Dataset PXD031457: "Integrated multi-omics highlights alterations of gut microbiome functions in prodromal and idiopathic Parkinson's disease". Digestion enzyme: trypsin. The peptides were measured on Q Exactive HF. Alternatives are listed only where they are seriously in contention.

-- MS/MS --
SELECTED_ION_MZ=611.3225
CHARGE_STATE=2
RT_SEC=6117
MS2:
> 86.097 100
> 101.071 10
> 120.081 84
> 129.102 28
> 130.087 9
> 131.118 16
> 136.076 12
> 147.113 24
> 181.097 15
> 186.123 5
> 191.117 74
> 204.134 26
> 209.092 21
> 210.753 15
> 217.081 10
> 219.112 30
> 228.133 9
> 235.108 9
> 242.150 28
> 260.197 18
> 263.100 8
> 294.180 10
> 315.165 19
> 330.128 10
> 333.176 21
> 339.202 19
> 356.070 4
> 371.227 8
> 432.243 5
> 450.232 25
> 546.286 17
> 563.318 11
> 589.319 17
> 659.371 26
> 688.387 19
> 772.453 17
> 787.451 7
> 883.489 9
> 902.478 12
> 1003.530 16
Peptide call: AFTDVVAEELK (confidence 0.99)
Mass error: +1.3 ppm; Bonds covered: 7 of 10; Residues the ladder does not order: A1-F2, A7-E9
Fragment matches:
86.097: imm. L/I
120.081: imm. F
129.102: y(1)-H2O
130.087: y(1)-NH3
147.113: y(1)
191.117: a(2)
217.081: TD internal
219.112: b(2)
260.197: y(2)
330.128: AEE internal
371.227: y(3)-H2O
589.319: y(5)
688.387: y(6)
787.451: y(7)
902.478: y(8)
1003.530: y(9)